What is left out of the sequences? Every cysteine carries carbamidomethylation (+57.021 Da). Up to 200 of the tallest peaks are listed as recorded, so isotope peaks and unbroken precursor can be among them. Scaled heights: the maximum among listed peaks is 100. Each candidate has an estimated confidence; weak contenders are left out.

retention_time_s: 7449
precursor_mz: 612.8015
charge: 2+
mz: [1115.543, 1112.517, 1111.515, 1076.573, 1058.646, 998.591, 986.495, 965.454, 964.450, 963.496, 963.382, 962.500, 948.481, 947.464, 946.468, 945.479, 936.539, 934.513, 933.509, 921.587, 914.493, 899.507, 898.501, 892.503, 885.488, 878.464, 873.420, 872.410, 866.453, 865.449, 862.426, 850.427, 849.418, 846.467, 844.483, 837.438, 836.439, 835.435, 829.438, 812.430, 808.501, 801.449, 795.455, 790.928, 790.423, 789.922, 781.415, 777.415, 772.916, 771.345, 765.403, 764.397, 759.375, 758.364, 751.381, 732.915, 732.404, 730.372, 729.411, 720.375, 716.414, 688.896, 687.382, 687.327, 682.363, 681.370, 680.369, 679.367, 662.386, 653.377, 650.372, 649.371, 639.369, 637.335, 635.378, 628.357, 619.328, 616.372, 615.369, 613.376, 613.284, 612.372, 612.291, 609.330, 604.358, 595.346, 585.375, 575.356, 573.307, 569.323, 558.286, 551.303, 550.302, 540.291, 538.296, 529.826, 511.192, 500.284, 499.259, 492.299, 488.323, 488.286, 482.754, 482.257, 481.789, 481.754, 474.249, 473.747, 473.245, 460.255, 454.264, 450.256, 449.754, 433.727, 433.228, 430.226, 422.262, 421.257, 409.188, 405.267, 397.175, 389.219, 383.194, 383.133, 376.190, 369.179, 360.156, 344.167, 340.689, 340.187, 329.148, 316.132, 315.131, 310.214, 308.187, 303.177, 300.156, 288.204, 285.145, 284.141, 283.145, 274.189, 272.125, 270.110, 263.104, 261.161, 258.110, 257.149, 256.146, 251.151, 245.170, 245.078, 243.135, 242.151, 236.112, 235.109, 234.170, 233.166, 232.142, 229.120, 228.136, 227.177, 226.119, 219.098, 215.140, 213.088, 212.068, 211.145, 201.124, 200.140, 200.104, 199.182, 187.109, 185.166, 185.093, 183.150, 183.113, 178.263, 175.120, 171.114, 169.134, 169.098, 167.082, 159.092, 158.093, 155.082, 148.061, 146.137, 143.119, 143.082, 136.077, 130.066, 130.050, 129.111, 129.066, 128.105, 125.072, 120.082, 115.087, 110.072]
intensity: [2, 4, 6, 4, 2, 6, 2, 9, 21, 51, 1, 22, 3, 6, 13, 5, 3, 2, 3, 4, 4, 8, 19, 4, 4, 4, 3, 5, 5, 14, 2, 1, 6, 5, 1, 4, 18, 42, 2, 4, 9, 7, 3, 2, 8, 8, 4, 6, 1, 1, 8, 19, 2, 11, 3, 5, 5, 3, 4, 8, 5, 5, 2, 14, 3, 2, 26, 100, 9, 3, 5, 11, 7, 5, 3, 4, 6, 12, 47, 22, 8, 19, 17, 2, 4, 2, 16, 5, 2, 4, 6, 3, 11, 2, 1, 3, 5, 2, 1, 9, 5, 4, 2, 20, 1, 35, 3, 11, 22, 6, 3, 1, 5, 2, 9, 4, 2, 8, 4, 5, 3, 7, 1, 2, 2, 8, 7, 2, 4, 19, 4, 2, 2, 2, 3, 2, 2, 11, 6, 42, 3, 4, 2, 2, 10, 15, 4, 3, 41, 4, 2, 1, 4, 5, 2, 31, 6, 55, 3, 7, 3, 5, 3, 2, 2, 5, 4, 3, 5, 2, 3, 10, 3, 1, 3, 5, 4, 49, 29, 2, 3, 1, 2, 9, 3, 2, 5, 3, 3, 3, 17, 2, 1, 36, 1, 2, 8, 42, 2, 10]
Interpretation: LFDETMAELR
Assignment confidence: very high, 99%
Modifications: none
Molecular formula: C53H85N13O18S
Precursor mass error: +2.3 ppm
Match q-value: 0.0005
Precursor neutral mass: 1223.588 Da
Residues the ladder does not order: A7-E8
Fragment ions: imm F 120.08, y1-NH3 158.09, y1 175.12, a2 233.17, a2 isotope 234.17, b2 261.16, y2 288.20, b3 376.19, y4 488.29, y5 619.33, y6 720.38, y7 849.42, y7 isotope 850.43, y8 964.45, y8 isotope 965.45, y9 1111.52, y9 isotope 1112.52

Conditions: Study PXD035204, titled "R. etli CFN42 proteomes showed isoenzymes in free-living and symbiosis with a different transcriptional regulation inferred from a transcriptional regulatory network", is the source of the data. The sample under study is from Rhizobium etli CFN 42. Cells lysed in urea/CHAPS, reduced, alkylated with IAA, ethanol-precipitated, lysines chemically acetylated, trypsin-digested, SDC removed; nano-LC-MS/MS on Orbitrap, MaxQuant label-free identification. Conditions of this sample: strain: CFN42; material: bacteroids from root nodules; setting: symbiosis with Phaseolus vulgaris; time: 18 days post-inoculation. The peptides result from digestion with trypsin. The instrument was LTQ, and the fragmentation method was HCD.